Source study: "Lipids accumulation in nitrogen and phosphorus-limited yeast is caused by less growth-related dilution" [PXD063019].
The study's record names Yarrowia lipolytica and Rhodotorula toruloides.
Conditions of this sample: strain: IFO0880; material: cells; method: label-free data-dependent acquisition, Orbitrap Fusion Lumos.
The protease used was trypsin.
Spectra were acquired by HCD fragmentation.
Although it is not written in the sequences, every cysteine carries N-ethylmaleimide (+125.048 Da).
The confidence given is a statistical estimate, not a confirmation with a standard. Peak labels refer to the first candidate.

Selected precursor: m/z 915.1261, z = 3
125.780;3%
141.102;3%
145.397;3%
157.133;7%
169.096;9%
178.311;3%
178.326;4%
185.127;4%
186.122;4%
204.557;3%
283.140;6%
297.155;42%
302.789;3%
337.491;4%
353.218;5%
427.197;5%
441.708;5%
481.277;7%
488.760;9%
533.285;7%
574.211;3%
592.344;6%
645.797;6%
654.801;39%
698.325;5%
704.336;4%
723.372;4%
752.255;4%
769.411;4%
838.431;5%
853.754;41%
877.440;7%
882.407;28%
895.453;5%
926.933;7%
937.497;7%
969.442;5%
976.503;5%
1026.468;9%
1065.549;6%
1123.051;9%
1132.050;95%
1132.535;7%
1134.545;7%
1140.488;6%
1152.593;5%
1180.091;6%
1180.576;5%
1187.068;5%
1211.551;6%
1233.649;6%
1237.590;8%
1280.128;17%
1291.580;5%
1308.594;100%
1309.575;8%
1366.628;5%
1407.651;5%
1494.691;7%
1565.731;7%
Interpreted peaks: 1308.594 is y13 | 1132.050 is y23++ | 297.155 is int(PAQ) | 853.754 is y26+++ | 654.801 is y13++ | 882.407 is y8 | 1280.128 is y26++ | 1026.468 is y10 | 169.096 is int(PA) | 1123.051 is y23-H2O++ | 1494.691 is y15 | 481.277 is b5 | 157.133 is a2 | 926.933 is y19++ | 1565.731 is y16 | 592.344 is int(PAQPVV) | 645.797 is y13-H2O++ | 283.140 is int(PAN) | 1211.551 is y12 | 1140.488 is y11 | 698.325 is y6 | 1407.651 is y14 | 427.197 is int(PANGS) | 1291.580 is y13-NH3 | 353.218 is b4 | 969.442 is y9 | 1187.068 is y24-H2O++ | 441.708 is y8++ | 185.127 is b2 | 704.336 is y14++ | 141.102 is int(PA-CO)
Peptide: ALPAQPVVDTSVASVPANGSPSPSSHDR [high, 99%]
PTMs: none
Mass error: -0.3 ppm
Cleavages seen: 14 of 27
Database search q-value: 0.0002
Organism: Rhodotorula toruloides